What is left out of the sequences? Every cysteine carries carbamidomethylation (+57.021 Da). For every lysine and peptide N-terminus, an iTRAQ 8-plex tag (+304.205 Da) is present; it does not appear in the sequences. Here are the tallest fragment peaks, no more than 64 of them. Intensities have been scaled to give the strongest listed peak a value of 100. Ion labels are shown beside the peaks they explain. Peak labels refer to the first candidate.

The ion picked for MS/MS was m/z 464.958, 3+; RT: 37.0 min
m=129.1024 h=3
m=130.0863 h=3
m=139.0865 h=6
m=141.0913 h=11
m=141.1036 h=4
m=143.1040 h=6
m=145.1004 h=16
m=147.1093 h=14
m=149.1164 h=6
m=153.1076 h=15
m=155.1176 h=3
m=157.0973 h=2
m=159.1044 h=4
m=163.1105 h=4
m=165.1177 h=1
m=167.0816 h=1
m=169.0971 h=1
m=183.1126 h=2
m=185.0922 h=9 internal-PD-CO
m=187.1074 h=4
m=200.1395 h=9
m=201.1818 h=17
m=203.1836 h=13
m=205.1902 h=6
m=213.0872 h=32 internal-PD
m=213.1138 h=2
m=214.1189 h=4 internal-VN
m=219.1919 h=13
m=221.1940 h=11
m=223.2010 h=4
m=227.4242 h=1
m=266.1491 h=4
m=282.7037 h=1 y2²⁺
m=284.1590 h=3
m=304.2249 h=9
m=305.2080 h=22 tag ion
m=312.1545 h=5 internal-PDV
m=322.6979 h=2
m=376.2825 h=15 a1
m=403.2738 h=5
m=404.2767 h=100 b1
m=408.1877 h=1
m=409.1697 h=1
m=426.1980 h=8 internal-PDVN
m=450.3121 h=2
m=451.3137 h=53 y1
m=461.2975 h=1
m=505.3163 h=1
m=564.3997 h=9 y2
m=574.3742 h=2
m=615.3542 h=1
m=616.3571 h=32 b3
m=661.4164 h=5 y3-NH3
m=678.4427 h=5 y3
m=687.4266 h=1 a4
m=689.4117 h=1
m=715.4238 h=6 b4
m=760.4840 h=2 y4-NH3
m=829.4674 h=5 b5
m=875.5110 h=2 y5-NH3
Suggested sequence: VPDVNIK [highly likely]
PTMs: only the fixed ones
Chemical formula: C49[13C]14H109N15[15N]2O17
Share of listed intensity explained: 59%
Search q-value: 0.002
Species: Capra hircus
Observed mass: 1391.852 Da
Order not fixed by the main ion series: P2-D3

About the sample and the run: The sample analysed here came from Capra hircus. Sample details: strain: Anhui white goat; material: ovary; itraq mix: prepubertal and pubertal ovaries. Cleaved with trypsin. What were the spectra measured on? Q Exactive HF.